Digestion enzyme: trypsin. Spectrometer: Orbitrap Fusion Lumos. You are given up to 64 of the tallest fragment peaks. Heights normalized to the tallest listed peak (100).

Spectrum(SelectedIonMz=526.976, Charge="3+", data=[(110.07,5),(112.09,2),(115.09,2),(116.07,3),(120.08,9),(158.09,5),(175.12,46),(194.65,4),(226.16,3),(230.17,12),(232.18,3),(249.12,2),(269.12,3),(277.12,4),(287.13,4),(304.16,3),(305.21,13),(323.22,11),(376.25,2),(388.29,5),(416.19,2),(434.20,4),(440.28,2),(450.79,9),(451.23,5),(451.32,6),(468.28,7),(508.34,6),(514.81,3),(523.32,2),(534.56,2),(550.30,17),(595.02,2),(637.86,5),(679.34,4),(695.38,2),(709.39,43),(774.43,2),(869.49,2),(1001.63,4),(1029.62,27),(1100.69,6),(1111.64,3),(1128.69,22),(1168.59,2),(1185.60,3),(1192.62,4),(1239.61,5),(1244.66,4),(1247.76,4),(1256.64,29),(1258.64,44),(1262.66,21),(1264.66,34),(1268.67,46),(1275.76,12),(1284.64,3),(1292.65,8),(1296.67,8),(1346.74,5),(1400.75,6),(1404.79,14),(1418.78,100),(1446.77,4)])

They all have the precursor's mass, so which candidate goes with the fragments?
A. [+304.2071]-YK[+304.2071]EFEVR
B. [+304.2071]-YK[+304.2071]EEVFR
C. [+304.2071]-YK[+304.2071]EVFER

Choice C ([+304.2071]-YK[+304.2071]EVFER). The counts of b and y ions that match are 8 for A, 8 for B and 12 for C.

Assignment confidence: high, 99%
Fragment matches: 112.09 Imm-R-17 | 120.08 Imm-F | 158.09 y1-17 | 175.12 y1 | 287.13 y2-17 | 304.16 y2 | 305.21 tag ion | 434.20 y3-17 | 440.28 a1 | 450.79 b2^2 | 451.23 y3 | 468.28 b1 | 550.30 y4 | 679.34 y5 | 1001.63 a3 | 1029.62 b3 | 1100.69 a4 | 1111.64 y6 | 1128.69 b4 | 1247.76 a5 | 1275.76 b5 | 1404.79 b6